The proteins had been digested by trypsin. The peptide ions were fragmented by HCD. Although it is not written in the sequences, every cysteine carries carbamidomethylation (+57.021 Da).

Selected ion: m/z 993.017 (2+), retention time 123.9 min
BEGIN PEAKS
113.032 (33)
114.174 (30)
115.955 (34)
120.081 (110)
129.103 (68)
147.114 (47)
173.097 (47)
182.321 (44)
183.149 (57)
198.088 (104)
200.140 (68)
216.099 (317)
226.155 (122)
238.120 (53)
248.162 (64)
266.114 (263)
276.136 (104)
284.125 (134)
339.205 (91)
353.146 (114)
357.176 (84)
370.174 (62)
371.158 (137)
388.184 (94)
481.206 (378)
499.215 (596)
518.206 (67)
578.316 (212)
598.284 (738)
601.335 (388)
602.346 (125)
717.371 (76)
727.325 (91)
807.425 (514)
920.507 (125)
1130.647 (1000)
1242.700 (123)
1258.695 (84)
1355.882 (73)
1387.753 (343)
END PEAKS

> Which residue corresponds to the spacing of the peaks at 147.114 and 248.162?
Measured gap 101.048 versus residue mass 101.048: a match to threonine (T).

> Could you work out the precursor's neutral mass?
1984.019 Da, found by subtracting 1.00728 from the m/z and multiplying the difference by 2.

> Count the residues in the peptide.
Number of residues: 19.

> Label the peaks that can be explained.
129.103 = y1-H2O | 147.114 = y1 | 198.088 = int(SQ-H2O) | 216.099 = int(SQ) | 248.162 = y2 | 266.114 = b3-H2O | 284.125 = b3 | 339.205 = int(QPI) | 353.146 = b4-H2O | 357.176 = int(QVE) | 371.158 = b4 | 388.184 = int(TASQ) | 481.206 = b5-H2O | 499.215 = b5 | 578.316 = y6 | 598.284 = b6 | 727.325 = b7 | 807.425 = y8 | 920.507 = y9 | 1130.647 = y11 | 1258.695 = y12 | 1387.753 = y13

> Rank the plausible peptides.
(pyro)-QTASQVEQPIITQGSSVTK
Probability correct: 99%

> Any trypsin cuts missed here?
Missed cleavages: none.

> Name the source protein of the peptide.
BRCA2-interacting transcriptional repressor EMSY (EMSY, Q7Z589), residues 1087 to 1105.

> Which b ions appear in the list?
b3, b4, b5, b6 and b7.

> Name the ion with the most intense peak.
The ion y11 accounts for m/z 1130.647: the last 11 residues (PIITQGSSVTK), charge 1+.